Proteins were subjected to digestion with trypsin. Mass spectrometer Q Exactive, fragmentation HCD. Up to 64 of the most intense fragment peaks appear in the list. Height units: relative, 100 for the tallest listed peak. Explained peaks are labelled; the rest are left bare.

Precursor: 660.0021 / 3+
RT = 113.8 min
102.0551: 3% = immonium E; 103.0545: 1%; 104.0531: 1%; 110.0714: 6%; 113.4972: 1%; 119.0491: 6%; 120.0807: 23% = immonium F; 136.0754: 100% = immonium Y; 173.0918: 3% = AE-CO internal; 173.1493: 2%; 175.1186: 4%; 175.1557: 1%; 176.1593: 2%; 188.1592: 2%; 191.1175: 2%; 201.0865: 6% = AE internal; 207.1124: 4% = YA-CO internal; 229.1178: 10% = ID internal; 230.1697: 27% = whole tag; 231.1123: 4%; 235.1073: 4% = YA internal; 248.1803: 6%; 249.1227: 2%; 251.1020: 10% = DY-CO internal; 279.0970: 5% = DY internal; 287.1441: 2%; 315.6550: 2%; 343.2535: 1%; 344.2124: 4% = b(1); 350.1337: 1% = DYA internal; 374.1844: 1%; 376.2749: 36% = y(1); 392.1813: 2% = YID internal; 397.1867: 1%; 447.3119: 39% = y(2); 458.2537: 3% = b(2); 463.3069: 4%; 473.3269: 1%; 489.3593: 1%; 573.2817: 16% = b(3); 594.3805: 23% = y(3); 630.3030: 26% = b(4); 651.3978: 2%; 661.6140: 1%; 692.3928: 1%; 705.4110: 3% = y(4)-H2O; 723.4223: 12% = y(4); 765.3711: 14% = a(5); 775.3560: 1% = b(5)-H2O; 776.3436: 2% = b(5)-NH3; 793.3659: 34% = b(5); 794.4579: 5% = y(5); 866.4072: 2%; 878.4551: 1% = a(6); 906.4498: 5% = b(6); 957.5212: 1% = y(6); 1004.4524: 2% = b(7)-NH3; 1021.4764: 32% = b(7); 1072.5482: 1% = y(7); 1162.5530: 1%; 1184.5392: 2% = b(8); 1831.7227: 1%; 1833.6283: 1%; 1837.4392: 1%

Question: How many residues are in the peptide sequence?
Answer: Number of residues: 13.

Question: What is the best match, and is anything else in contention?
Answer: [TMT6plex]-NNDGYIDYAEFAK[TMT6plex] [very strong]

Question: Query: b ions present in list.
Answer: b1, b2, b3, b4, b5, b6, b7 and b8.

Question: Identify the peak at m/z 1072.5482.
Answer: mz=1072.5482; ion=y(7); description=the last 7 residues (DYAEFAK), charge 1+